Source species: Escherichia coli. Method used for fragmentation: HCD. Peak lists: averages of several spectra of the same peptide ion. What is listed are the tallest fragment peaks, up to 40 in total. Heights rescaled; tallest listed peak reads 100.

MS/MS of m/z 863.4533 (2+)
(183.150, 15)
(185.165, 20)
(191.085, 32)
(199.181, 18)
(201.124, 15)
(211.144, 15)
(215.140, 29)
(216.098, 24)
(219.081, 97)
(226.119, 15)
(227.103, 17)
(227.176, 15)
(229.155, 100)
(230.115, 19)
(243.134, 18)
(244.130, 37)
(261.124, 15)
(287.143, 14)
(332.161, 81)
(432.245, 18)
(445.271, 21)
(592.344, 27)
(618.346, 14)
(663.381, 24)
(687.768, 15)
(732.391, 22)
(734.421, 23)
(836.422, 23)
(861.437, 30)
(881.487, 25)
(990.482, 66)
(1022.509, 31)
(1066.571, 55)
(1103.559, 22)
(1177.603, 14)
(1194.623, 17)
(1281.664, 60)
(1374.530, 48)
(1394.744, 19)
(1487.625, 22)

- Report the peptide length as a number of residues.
  The peptide has 16 residues.

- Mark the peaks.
  445.271 y4, 592.344 y5, 663.381 y6, 734.421 y7, 881.487 y8, 1066.571 y10, 1194.623 y11, 219.081 b2, 332.161 b3, 1394.744 b13, 201.124 y2-NH3, 1177.603 y11-NH3, 191.085 a2, 199.181 int LL-CO, 216.098 int SQ, 227.176 int LL

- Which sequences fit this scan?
  SMLLSQGQFAAFLNAK, confident

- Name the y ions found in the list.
  y4, y5, y6, y7, y8, y10 and y11.

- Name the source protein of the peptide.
  Nuclease SbcCD subunit C (sbcC, P13458), residues 150 to 165.

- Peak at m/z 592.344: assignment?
  The ion at m/z 592.344 is y5, corresponding to the last 5 residues (FLNAK), charge 1+.